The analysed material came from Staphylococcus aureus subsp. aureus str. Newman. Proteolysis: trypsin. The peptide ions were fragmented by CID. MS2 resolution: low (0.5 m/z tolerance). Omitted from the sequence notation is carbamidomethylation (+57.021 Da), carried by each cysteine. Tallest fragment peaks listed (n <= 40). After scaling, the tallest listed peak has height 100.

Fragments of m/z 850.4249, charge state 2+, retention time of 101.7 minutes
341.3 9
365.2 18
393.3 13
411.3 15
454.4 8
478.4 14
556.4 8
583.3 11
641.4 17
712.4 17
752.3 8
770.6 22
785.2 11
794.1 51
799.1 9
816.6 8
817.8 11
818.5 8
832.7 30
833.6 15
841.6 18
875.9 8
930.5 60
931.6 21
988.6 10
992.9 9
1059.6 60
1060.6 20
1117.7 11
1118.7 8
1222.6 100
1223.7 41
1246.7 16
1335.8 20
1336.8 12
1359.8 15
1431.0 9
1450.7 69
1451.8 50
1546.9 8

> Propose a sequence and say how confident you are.
IK(+8)DIYESMEEIADK(+8), probability 0.99

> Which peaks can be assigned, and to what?
341.3 = y3; 365.2 = b3; 454.4 = y4; 478.4 = b4; 583.3 = y5; 641.4 = b5; 712.4 = y6; 770.6 = b6; 785.2 = y13-H2O++; 794.1 = y13++; 841.6 = p-H2O++; 930.5 = y8; 931.6 = y8 isotope; 988.6 = b8; 1059.6 = y9; 1060.6 = y9 isotope; 1117.7 = b9; 1118.7 = b9 isotope; 1222.6 = y10; 1223.7 = y10 isotope; 1246.7 = b10; 1335.8 = y11; 1336.8 = y11 isotope; 1359.8 = b11; 1450.7 = y12; 1451.8 = y12 isotope